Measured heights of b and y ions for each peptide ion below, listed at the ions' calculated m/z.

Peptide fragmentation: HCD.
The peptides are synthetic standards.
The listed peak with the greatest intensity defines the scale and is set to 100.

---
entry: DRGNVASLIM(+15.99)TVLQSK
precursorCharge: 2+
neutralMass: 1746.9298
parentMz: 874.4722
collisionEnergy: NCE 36
mz: [147.113, 234.145, 272.135, 362.203, 407.214, 463.756, 475.287, 537.274, 542.268, 574.356, 613.305, 700.337, 813.421, 926.505, 1073.541, 1174.589, 1273.657]
RelativeIntensity: [29, 93, 7, 35, 18, 32, 63, 27, 9, 19, 21, 31, 96, 100, 10, 17, 19]
label: ["y1+", "y2+", "b2+", "y3+", "b8++", "b9++", "y4+", "b10++", "b5+", "y5+", "b6+", "b7+", "b8+", "b9+", "b10+", "b11+", "b12+"]

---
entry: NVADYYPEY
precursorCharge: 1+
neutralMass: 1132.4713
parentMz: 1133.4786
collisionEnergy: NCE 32
mz: [182.081, 214.119, 285.156, 311.124, 400.183, 408.177, 563.246, 571.240, 726.309]
RelativeIntensity: [3, 70, 21, 8, 75, 100, 22, 22, 7]
label: ["y1+", "b2+", "b3+", "y2+", "b4+", "y3+", "b5+", "y4+", "b6+"]

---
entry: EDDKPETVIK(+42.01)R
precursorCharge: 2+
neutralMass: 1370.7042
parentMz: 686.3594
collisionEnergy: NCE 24
mz: [175.119, 345.224, 360.104, 442.764, 458.309, 488.199, 506.811, 557.377, 564.325, 621.838, 658.425, 714.294, 787.467, 884.520, 1027.494]
RelativeIntensity: [4, 2, 5, 4, 5, 9, 16, 3, 42, 6, 6, 2, 4, 100, 2]
label: ["y1+", "y2+", "b3+", "y7++", "y3+", "b4+", "y8++", "y4+", "y9++", "y10++", "y5+", "b6+", "y6+", "y7+", "b9+"]

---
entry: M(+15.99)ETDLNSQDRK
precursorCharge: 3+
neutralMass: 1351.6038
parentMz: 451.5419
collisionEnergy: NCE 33
mz: [147.113, 152.111, 277.085, 303.214, 317.169, 374.191, 378.133, 418.241, 430.733, 488.246, 493.160, 538.770, 546.299, 633.331, 747.374, 860.458]
RelativeIntensity: [25, 17, 14, 42, 43, 34, 8, 46, 56, 39, 26, 42, 47, 100, 57, 7]
label: ["y1+", "y2++", "b2+", "y2+", "y5++", "y6++", "b3+", "y3+", "y7++", "y8++", "b4+", "y9++", "y4+", "y5+", "y6+", "y7+"]

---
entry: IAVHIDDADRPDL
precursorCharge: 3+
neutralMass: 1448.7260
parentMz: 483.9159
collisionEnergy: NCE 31
mz: [132.102, 185.128, 325.187, 344.182, 382.701, 421.256, 500.283, 534.340, 553.783, 583.775, 615.310, 633.310, 649.367, 659.823, 668.828, 686.347, 764.394, 801.374, 916.401, 1029.485, 1166.544]
RelativeIntensity: [3, 13, 2, 7, 3, 18, 12, 1, 3, 100, 18, 20, 1, 13, 86, 17, 7, 16, 45, 39, 4]
label: ["y1+", "b2+", "b6++", "y3+", "b7++", "b4+", "y4+", "b5+", "b10++", "y10++", "y5+", "y11++", "b6+", "b12++", "y12++", "y6+", "b7+", "y7+", "y8+", "y9+", "y10+"]

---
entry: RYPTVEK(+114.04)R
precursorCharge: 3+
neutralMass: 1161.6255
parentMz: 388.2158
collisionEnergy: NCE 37
mz: [175.119, 320.172, 417.257, 518.272, 546.299, 617.341, 645.368, 746.416]
RelativeIntensity: [46, 100, 33, 42, 58, 5, 23, 9]
label: ["y1+", "b2+", "y2+", "b4+", "y3+", "b5+", "y4+", "y5+"]

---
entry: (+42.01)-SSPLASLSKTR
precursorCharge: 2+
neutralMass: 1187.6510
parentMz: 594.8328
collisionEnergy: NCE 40
mz: [175.119, 276.167, 302.692, 314.135, 346.208, 381.727, 404.262, 427.219, 438.269, 486.795, 491.294, 498.256, 530.311, 604.378, 691.410, 762.447, 875.531, 972.584, 1059.616]
RelativeIntensity: [15, 6, 1, 19, 4, 6, 7, 7, 5, 14, 25, 1, 2, 19, 64, 100, 41, 23, 1]
label: ["y1+", "y2+", "y5++", "b3+", "y6++", "y7++", "y3+", "b4+", "y8++", "y9++", "y4+", "b5+", "y10++", "y5+", "y6+", "y7+", "y8+", "y9+", "y10+"]

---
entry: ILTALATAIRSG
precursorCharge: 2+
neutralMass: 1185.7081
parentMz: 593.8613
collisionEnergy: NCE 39
mz: [227.175, 319.172, 328.223, 399.260, 432.257, 503.294, 604.341, 675.378, 788.462, 859.500, 960.547, 1073.631]
RelativeIntensity: [49, 12, 15, 11, 15, 21, 56, 100, 55, 39, 83, 11]
label: ["b2+", "y3+", "b3+", "b4+", "y4+", "y5+", "y6+", "y7+", "y8+", "y9+", "y10+", "y11+"]

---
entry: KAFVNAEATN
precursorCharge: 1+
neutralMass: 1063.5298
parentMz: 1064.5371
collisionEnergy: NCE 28
mz: [347.208, 446.276, 505.225, 560.319, 619.268, 631.356, 718.337, 760.399, 831.436, 865.405, 932.484]
RelativeIntensity: [8, 42, 7, 21, 6, 52, 6, 87, 100, 9, 76]
label: ["b3+", "b4+", "y5+", "b5+", "y6+", "b6+", "y7+", "b7+", "b8+", "y8+", "b9+"]

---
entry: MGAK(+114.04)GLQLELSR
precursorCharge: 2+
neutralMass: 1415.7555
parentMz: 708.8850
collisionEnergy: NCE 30
mz: [175.119, 189.069, 260.106, 262.151, 375.235, 502.244, 504.278, 559.266, 579.336, 614.854, 617.362, 643.365, 672.350, 745.420, 800.408, 858.504, 913.492, 915.526, 1042.535, 1155.619, 1157.664, 1228.701, 1285.722]
RelativeIntensity: [5, 7, 5, 10, 14, 19, 15, 4, 27, 14, 20, 13, 7, 28, 4, 16, 3, 100, 3, 2, 8, 2, 4]
label: ["y1+", "b2+", "b3+", "y2+", "y3+", "b4+", "y4+", "b5+", "y9++", "y10++", "y5+", "y11++", "b6+", "y6+", "b7+", "y7+", "b8+", "y8+", "b9+", "b10+", "y9+", "y10+", "y11+"]